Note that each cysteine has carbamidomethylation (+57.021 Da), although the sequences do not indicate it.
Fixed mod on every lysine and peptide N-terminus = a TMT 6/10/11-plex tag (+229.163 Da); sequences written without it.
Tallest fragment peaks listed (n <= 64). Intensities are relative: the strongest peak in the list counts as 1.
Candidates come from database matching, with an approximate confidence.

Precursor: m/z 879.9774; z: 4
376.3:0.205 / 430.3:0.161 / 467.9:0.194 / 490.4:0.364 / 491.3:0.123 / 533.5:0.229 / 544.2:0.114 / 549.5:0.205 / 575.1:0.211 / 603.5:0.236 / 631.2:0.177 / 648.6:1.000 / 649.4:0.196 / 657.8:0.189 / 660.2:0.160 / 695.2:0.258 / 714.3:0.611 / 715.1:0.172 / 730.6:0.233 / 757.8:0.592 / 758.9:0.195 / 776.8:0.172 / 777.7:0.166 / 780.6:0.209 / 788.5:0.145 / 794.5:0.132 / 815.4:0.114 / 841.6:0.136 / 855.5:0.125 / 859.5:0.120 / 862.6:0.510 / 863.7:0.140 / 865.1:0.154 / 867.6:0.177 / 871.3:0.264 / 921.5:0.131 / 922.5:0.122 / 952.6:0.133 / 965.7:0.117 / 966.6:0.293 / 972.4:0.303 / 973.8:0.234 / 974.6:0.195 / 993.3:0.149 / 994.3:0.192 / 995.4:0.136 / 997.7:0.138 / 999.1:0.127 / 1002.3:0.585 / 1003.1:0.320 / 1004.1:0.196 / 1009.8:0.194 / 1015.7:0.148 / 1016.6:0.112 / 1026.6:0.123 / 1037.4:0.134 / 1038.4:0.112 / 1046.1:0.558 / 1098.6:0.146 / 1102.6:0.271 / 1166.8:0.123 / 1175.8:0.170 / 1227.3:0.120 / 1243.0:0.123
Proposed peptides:
  TVPPAVTGITFLSGGQSEEEASIN(+0.98)LNAINK: 0.35
  TVPPAVTGITFLSGGQ(+0.98)SEEEASINLNAINK: 0.15
  TVPPAVTGITFLSGGQSEEEASINLNAINK isolated at M+1: 0.10
Observed mass: 3515.880 Da
Labelled peaks (best match): 376.3 [y1]; 430.3 [b2]; 490.4 [y2]; 491.3 [y2 M+1]; 603.5 [y3]; 788.5 [y5]; 794.5 [b6]; 952.6 [b8]; 1002.3 [y17²⁺]; 1046.1 [y18²⁺]; 1102.6 [y19²⁺]; 1166.8 [b10]

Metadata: Source species: Homo sapiens. Digestion: trypsin. For these measurements the instrument was Orbitrap Fusion Lumos and fragmentation was done by CID. MS2 resolution: low (0.5 m/z tolerance).